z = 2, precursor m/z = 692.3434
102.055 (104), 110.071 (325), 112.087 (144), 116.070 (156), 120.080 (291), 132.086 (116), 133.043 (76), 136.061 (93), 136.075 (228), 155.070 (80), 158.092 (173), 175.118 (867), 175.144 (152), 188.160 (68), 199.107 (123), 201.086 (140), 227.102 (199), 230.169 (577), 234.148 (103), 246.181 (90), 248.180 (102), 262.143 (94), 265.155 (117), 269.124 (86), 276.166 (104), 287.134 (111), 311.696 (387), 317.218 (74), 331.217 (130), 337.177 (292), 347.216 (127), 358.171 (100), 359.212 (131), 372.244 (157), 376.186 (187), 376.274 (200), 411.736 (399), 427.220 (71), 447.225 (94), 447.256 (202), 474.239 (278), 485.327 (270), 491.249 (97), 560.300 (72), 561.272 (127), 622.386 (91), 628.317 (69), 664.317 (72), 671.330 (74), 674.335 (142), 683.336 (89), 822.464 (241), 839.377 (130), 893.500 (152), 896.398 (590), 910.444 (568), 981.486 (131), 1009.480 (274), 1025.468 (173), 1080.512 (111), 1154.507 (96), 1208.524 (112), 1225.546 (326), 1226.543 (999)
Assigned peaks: 102.055: immonium E, 112.087: immonium R-NH3, 120.080: immonium F, 158.092: y1-NH3, 175.118: y1, 230.169: whole tag, 287.134: y2-NH3, 331.217: a1, 358.171: y3-NH3, 359.212: b1, 474.239: b2, 561.272: b3, 683.336: precursor-H2O++, 839.377: b5, 896.398: b6, 910.444: y8, 981.486: a7, 1009.480: b7, 1025.468: y9, 1080.512: b8
Proposed peptide: (+229.16)-EDSMFGLAER
ID confidence: 0.99
Competing matches: none close
Monoisotopic mass: 1382.6703 Da
Precursor error: +1.4 ppm
Matched intensity: 41%
Bonds covered: 8 of 9
Source protein: Syndetin C-terminal domain-containing protein (NEMVEDRAFT_v1g100869, A7S1F6)
Neutral mass: 1382.672 Da
Order taken from the database: M4-F5

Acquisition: The sample was taken from Nematostella vectensis. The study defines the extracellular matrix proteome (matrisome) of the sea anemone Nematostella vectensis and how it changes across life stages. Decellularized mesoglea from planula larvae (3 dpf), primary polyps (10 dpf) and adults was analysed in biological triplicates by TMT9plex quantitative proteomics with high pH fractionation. Recorded for this sample: material: decellularized mesoglea (extracellular matrix). The proteins were cleaved with trypsin. Spectra were acquired on Q Exactive.